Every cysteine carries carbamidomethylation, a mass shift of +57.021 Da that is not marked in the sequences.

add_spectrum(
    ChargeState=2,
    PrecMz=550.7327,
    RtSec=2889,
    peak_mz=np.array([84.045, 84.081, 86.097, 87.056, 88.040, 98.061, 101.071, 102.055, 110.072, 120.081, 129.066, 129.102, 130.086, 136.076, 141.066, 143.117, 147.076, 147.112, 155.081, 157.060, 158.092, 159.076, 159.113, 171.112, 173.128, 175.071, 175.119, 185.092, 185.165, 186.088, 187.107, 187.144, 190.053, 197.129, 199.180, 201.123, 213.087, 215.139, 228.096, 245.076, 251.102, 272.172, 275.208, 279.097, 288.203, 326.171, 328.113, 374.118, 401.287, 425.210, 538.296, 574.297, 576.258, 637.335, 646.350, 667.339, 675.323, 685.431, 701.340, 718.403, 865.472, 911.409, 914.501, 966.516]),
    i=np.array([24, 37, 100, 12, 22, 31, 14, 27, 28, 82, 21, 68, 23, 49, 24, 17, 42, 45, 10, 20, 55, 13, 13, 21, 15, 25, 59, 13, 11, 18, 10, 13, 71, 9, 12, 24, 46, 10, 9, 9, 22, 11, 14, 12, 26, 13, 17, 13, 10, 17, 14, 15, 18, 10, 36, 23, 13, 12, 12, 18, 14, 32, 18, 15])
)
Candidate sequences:
* (ac)-M(ox)DEELYSR	0.99
Modified residues: acetylation on the N-terminus and oxidation on M1 | Theoretical neutral mass: 1099.4492 Da | Error: +1.5 ppm | Share of listed intensity explained: 32% | Bonds covered: 5 of 7 | Order taken from the database: D2-E3, Y6-S7
Ion assignments: immonium E-H2O at 84.045, immonium L/I at 86.097, immonium D at 88.040, immonium E at 102.055, immonium Y at 136.076, y1-NH3 at 158.092, y1 at 175.119, b1 at 190.053, int DEE at 374.118, y3 at 425.210, y4 at 538.296, y5 at 667.339, y7 at 911.409

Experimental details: The sample analysed here came from Mus musculus. Protein digestion was performed with trypsin. Which fragmentation method? HCD.